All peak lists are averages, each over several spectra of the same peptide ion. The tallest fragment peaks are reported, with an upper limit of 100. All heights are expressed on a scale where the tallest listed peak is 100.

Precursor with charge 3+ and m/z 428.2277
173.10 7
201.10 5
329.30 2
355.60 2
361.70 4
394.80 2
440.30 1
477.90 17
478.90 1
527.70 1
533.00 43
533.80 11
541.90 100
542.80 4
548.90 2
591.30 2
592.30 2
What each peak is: y8^2 at 477.90, y9^2 +Q at 541.90, y9^3 at 361.70, y10^2 +V at 591.30, y10^3 at 394.80, b2 +TV at 201.10, a2 at 173.10
Shortlist: {"TVQGNVMLHQR": "90%"}
Chemical formula: C53H91N19O16S; Monoisotopic mass: 1281.6612 Da; Share of listed intensity explained: 67%

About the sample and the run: The sample under study is from Escherichia coli. Spectra were acquired by CID fragmentation. MS2 resolution: low (0.5 m/z tolerance).